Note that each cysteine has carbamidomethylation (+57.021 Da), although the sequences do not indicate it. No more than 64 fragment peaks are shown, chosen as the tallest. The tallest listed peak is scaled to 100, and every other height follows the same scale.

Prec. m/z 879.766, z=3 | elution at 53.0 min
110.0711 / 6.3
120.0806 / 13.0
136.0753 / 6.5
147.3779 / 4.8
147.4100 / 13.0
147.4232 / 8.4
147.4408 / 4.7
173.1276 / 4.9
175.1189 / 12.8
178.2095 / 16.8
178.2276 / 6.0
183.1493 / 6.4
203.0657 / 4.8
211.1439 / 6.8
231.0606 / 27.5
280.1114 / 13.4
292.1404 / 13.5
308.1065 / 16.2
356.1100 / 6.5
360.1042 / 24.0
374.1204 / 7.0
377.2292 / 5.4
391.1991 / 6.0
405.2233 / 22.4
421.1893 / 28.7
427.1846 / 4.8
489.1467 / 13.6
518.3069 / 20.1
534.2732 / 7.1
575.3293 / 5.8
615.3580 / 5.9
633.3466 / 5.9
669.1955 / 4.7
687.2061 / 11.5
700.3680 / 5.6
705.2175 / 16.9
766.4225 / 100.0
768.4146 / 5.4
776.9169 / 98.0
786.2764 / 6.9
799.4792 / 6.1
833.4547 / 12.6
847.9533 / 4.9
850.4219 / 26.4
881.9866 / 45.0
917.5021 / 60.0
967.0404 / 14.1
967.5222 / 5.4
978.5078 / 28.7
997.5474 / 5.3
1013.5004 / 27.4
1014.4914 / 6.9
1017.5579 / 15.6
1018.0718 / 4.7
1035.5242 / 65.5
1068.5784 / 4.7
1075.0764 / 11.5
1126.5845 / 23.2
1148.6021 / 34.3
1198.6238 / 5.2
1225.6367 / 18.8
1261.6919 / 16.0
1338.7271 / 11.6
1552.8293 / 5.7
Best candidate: DDEEDTVAPLPGHLLGPDPYALFR
Confidence: 99%
Runners-up: none
PTMs: none; Explained intensity: 71%; Bonds covered: 15 of 23; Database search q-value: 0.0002; Observed mass: 2636.276 Da; Specificity: one end was not made by the enzyme; Residues whose order the peaks leave open: P11-H13, P17-D18, P19-F23
Assigned peaks: imm. H 110.0711, imm. F 120.0806, imm. Y 136.0753, y1 175.1189, int. PL-CO 183.1493, a2 203.0657, int. PL 211.1439, b2 231.0606, int. PGH 292.1404, int. DEE-H2O 356.1100, b3 360.1042, int. DEE 374.1204, int. LPGH 405.2233, b4 489.1467, int. PGHLL 518.3069, int. PGHLLG 575.3293, int. PLPGHL 615.3580, b6-H2O 687.2061, b6 705.2175, y6 766.4225, y14^2 776.9169, b7-H2O 786.2764, y15^2 833.4547, y16^2 881.9866, y17^2 917.5021, y18^2 967.0404, y8 978.5078, y19^2 1017.5579, y19^2 13C 1018.0718, y9 1035.5242, y20^2 1075.0764, y10 1148.6021, y11 1261.6919, y14 1552.8293

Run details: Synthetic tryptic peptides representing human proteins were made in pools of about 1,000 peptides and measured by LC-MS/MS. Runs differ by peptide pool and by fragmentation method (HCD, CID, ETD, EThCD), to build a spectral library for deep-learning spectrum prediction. Run on Orbitrap Fusion ETD, fragmented with HCD. These are synthetic peptides, not a digest.